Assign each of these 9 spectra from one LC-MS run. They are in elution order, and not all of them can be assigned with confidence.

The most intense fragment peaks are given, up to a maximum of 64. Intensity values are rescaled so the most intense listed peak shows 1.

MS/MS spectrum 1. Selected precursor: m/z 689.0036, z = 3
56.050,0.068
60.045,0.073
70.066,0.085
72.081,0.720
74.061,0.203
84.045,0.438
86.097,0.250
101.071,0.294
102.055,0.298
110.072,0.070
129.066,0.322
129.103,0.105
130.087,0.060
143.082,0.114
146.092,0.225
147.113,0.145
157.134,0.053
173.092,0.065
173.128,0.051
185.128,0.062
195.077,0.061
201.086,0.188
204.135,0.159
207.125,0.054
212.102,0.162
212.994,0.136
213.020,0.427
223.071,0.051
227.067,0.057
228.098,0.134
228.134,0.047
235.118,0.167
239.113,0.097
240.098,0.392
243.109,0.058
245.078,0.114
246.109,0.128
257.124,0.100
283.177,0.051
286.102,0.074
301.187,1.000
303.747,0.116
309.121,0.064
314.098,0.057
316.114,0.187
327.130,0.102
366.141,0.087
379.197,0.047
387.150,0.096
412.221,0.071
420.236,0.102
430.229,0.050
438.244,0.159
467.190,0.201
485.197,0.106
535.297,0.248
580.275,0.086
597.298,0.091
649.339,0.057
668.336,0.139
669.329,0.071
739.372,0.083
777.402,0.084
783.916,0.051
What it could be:
- QQSGTLAAEDSTVQNPHPGK | probable
PTMs: none
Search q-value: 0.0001
Protein's organism: Fructobacillus tropaeoli
Residues whose order the peaks leave open: S3-V13
Identified fragments:
60.045	immonium S
70.066	immonium P
72.081	immonium V
74.061	y1²⁺
84.045	immonium E-H2O
86.097	immonium L/I
101.071	a1
102.055	immonium E
110.072	immonium H
129.103	y1-H2O
130.087	y1-NH3
143.082	int(AA)
147.113	y1
157.134	int(LA-CO)
173.092	int(AE-CO)
185.128	int(LA)
201.086	int(AE)
204.135	y2
207.125	int(PH-CO)
212.102	int(NP)
227.067	int(ED-H2O)
228.098	int(SGT-H2O)
228.134	int(VQ)
235.118	int(PH)
239.113	b2-H2O
240.098	b2-NH3
243.109	int(QN)
245.078	int(ED)
246.109	int(SGT)
257.124	b2
283.177	y3-H2O
301.187	y3
316.114	int(AED)
327.130	b3-NH3
387.150	int(AAED)
420.236	y4-H2O
430.229	y8-NH3²⁺
438.244	y4
485.197	b5-NH3
535.297	y5
597.298	b6-H2O
649.339	y6
668.336	b7-H2O
669.329	b7-NH3
739.372	b8-H2O
777.402	y7

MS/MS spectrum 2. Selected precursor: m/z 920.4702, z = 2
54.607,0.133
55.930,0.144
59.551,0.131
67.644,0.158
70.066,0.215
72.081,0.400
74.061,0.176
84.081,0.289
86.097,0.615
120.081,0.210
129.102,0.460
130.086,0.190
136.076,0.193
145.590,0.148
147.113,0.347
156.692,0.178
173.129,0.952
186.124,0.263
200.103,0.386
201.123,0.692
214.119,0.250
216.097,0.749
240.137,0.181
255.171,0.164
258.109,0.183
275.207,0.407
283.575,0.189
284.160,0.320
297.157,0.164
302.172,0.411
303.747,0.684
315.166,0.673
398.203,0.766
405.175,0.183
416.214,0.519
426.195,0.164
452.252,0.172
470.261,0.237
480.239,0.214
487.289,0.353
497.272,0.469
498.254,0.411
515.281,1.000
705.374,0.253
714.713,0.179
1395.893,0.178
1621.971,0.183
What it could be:
- SLTNVVFTTGDSDLDKK | probable
PTMs: none
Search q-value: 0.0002
Protein's organism: Fructobacillus tropaeoli
Residues whose order the peaks leave open: S1-L2, V6-D11, S12-D15
Identified fragments:
72.081	immonium V
74.061	immonium T
84.081	immonium K-NH3
86.097	immonium L/I
120.081	immonium F
129.102	y1-H2O
130.086	y1-NH3
147.113	y1
173.129	a2
186.124	int(NV-CO)
201.123	b2
214.119	int(NV)
216.097	int(TN)
275.207	y2
284.160	b3-H2O
297.157	int(TNV-H2O)
302.172	b3
315.166	int(TNV)
398.203	b4-H2O
416.214	b4
487.289	a5
497.272	b5-H2O
498.254	b5-NH3
515.281	b5
705.374	y6

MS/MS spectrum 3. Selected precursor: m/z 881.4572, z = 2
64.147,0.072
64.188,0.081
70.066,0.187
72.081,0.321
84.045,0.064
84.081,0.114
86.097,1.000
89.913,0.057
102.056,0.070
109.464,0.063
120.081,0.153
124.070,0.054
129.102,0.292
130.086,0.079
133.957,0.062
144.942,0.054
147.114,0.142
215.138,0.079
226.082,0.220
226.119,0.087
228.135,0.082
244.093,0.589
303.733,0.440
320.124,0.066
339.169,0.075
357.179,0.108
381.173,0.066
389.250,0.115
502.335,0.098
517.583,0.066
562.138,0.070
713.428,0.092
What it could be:
- ENLSNEDMLTILNKK | probable
PTMs: none
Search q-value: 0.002
Protein's organism: Fructobacillus tropaeoli
Residues whose order the peaks leave open: E1-N2, S4-I11, N13-K14
Identified fragments:
84.045	immonium E-H2O
84.081	immonium K-NH3
86.097	immonium L/I
102.056	a1
129.102	y1-H2O
130.086	y1-NH3
147.114	y1
215.138	int(LT)
226.082	b2-H2O
228.135	int(NL)
244.093	b2
339.169	b3-H2O
357.179	b3
389.250	y3
502.335	y4

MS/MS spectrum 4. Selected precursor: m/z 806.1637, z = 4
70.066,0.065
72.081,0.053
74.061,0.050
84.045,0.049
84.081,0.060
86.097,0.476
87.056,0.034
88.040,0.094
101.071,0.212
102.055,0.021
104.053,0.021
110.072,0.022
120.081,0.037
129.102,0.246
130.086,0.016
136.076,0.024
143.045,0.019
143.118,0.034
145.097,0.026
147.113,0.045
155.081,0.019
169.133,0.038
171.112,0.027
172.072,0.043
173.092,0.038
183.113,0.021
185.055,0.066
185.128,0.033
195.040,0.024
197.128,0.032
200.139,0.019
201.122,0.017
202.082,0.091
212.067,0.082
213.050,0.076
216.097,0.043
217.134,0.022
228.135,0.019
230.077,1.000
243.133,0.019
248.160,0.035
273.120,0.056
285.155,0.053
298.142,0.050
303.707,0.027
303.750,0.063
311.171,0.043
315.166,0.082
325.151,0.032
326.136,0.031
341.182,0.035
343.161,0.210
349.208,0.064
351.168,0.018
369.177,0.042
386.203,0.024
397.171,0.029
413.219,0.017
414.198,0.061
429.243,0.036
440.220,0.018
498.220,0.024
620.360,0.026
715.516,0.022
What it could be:
- DNIATNGLETTGASHILSGFKPVYDATVTTK | possible
Identified fragments:
70.066	immonium P
72.081	immonium V
74.061	y1²⁺
84.045	immonium E-H2O
84.081	immonium K-NH3
86.097	immonium L/I
87.056	immonium N
88.040	a1
102.055	immonium E
110.072	immonium H
120.081	immonium F
129.102	y1-H2O
130.086	y1-NH3
136.076	immonium Y
143.118	int(GL-CO)
145.097	int(AT-CO)
147.113	y1
155.081	int(AT-H2O)
169.133	int(PV-CO)
171.112	int(GL)
172.072	int(NG)
173.092	int(AT)
183.113	int(LS-H2O)
185.128	int(IA)
197.128	int(PV)
200.139	int(NI-CO)
201.122	int(LS)
202.082	a2
212.067	b2-H2O
213.050	b2-NH3
216.097	int(TN)
228.135	int(NI)
230.077	b2
243.133	int(LE)
248.160	y2
273.120	int(TNG)
285.155	int(NGL)
315.166	a3
325.151	b3-H2O
326.136	b3-NH3
343.161	b3
349.208	y3
386.203	a4
397.171	b4-NH3
414.198	b4
498.220	b5-NH3
620.360	y6

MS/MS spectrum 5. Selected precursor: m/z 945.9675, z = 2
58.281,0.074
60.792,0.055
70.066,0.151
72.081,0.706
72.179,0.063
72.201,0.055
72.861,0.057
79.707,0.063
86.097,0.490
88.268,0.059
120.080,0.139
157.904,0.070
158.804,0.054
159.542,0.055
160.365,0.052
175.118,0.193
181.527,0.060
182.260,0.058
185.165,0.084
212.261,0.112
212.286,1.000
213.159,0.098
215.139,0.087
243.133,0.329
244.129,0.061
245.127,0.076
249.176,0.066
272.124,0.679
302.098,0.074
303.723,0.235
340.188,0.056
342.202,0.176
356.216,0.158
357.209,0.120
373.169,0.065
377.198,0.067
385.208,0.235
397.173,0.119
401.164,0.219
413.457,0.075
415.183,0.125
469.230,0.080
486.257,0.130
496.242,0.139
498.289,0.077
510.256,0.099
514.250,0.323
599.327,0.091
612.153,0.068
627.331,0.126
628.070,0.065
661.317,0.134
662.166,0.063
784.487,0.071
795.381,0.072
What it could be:
- GDVIEIFPASQDELAMR | probable
PTMs: none
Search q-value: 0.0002
Protein's organism: Fructobacillus tropaeoli
Residues whose order the peaks leave open: G1-V3, F7-L14, A15-M16
Identified fragments:
70.066	immonium P
72.081	immonium V
86.097	immonium L/I
120.080	immonium F
175.118	y1
244.129	a3
272.124	b3
342.202	int(VIE)
356.216	int(IEI)
377.198	y3
385.208	b4
486.257	a5
496.242	b5-H2O
514.250	b5
627.331	b6

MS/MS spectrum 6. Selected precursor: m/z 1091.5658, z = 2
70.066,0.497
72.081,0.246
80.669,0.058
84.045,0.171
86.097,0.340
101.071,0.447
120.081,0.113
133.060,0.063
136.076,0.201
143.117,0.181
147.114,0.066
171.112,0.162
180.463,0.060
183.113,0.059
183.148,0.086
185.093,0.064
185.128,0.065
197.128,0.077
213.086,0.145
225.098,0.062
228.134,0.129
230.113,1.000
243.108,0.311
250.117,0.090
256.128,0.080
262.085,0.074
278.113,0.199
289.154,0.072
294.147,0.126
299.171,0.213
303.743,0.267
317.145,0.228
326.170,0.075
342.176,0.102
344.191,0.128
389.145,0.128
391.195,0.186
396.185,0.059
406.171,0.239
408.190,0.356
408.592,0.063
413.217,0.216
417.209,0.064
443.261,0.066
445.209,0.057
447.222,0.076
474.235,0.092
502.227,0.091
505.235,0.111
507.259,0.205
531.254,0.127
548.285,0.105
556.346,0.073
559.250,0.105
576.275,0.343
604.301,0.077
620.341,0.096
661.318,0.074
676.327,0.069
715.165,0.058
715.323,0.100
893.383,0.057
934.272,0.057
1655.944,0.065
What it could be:
- AVQNYLNVPIDTYALVNM[Oxidation]K | confident
PTMs: oxidation on M18
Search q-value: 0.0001
Protein's organism: Fructobacillus tropaeoli
Residues whose order the peaks leave open: A1-V2, L6-A14
Identified fragments:
70.066	immonium P
72.081	immonium V
84.045	immonium Q-NH3
86.097	immonium L/I
101.071	immonium Q
136.076	immonium Y
143.117	a2
147.114	y1
171.112	b2
294.147	y2
299.171	b3
326.170	int(PID)
342.176	int(VQN)
344.191	y3-CH4SO
391.195	int(NYL)
396.185	b4-NH3
406.171	int(QNY)
408.190	y3
413.217	b4
443.261	y4-CH4SO
474.235	int(LVNM[Oxidation])
507.259	y4
548.285	a5
556.346	y5-CH4SO
559.250	b5-NH3
576.275	b5
620.341	y5
661.318	int(PIDTYA)

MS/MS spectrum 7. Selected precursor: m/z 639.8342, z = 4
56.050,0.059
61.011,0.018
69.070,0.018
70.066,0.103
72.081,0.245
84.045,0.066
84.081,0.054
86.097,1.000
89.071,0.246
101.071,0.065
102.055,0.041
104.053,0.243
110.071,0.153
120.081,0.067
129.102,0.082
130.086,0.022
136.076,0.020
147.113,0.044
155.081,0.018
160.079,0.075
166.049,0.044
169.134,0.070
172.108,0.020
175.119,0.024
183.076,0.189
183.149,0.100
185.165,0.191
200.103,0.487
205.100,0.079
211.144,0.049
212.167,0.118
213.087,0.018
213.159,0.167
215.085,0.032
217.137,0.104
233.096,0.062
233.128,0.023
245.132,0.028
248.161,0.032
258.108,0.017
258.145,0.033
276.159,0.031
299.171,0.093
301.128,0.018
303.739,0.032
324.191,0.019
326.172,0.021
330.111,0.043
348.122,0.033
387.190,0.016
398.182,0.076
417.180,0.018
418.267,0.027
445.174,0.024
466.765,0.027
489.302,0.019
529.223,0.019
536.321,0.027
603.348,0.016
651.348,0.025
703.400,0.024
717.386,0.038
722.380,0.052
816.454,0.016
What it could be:
- AQVIMPYHPLFDALQEGLKEEK | possible
Identified fragments:
70.066	immonium P
72.081	immonium V
84.045	immonium E-H2O
84.081	immonium K-NH3
86.097	immonium L/I
101.071	immonium Q
102.055	immonium E
104.053	immonium M
110.071	immonium H
120.081	immonium F
129.102	y1-H2O
130.086	y1-NH3
136.076	immonium Y
147.113	y1
172.108	a2
183.076	b2-NH3
183.149	int(PL-CO)
185.165	int(VI-CO)
200.103	b2
211.144	int(PL)
213.159	int(VI)
217.137	int(IM-CO)
245.132	int(IM)
258.145	y2-H2O
276.159	y2
299.171	b3
301.128	int(YH)
387.190	y3-H2O
398.182	int(PYH)
529.223	int(MPYH)
703.400	y6
Apparently also in the isolation window: QEGFEGIDILVNNAGITK/3 at m/z 640.00, with y2 248.161, b2 258.108, y4 418.267, y5 489.302, y6 603.348, y7 717.386, y8 816.454

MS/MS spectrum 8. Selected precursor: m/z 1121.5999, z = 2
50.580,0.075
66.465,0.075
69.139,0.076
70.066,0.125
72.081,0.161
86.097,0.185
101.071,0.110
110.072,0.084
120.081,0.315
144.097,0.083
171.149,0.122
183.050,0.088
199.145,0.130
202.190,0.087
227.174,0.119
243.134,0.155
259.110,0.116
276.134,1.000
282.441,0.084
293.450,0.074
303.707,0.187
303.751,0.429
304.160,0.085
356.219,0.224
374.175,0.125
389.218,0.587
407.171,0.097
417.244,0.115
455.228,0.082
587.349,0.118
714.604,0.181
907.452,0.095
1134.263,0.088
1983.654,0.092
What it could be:
- FQLLEMPQEQVIAQGLIER | probable
PTMs: none
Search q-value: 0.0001
Protein's organism: Fructobacillus tropaeoli
Residues whose order the peaks leave open: F1-Q2, L4-Q14, G15-L16, E18-R19
Identified fragments:
70.066	immonium P
72.081	immonium V
86.097	immonium L/I
101.071	immonium Q
120.081	immonium F
227.174	int(LL)
243.134	int(LE)
259.110	b2-NH3
276.134	b2
304.160	y2
356.219	int(LLE)
374.175	int(LEM)
389.218	b3
417.244	y3
587.349	y5

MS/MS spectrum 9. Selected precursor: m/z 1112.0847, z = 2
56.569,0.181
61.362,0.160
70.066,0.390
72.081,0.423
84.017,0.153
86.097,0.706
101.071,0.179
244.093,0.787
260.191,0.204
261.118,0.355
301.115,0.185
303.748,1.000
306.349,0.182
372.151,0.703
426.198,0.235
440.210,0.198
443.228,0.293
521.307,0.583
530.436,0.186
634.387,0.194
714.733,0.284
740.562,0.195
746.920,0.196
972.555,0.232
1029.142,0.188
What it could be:
- AGDQVTLYSDDTPILIFNIK | possible
Identified fragments:
70.066	immonium P
72.081	immonium V
86.097	immonium L/I
101.071	a2
244.093	b3
301.115	int(GDQ)
372.151	b4
521.307	y4
634.387	y5

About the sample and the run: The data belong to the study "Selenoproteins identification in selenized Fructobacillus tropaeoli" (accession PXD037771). Sample source (organism): Fructobacillus tropaeoli. Conditions of this sample: strain: CRL 2034; material: cell-free extract; medium: MRSf; time: 24 h growth; extract: size-exclusion chromatography selenium peak fraction, trypsin digest. Digest: trypsin. Instrument: Q Exactive HF, HCD.